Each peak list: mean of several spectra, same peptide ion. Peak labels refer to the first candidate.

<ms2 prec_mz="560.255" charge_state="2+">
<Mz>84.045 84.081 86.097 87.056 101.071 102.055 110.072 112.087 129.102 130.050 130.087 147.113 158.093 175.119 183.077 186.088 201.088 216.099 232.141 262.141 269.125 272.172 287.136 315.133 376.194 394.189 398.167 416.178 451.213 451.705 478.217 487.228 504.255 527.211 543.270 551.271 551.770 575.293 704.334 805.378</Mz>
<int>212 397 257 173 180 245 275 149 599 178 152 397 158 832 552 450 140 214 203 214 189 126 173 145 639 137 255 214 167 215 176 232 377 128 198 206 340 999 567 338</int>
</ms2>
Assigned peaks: y1 = 175.119 | y2 = 232.141 | y4 = 376.194 | y5 = 504.255 | y6 = 575.293 | y7 = 704.334 | y8 = 805.378 | b1 = 130.050 | b2 = 201.088 | b3 = 315.133 | b4 = 416.178 | y1-17 = 158.093 | y5-17 = 487.228 | y8-18(2+) = 394.189 | y9-18(2+) = 451.213 | y9-17(2+) = 451.705 | b2-18 = 183.077 | b4-18 = 398.167 | b5-18 = 527.211 | a1 = 102.055 | a3 = 287.136 | AN internal = 186.088 | NT internal = 216.099 | immonium E-18 = 84.045 | immonium N = 87.056 | immonium Q = 101.071 | immonium R-17 = 112.087
Best candidate: [+42.0106]-SANTEAQGSGR
Certainty: 99%
Elemental formula: C42H70N16O20; Matched intensity: 70%; Protein match: Protein translocase subunit SecE (secE, P0AG96); Residues whose order the peaks leave open: G8-S9

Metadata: Sample organism: Escherichia coli. MS/MS fragmentation: HCD.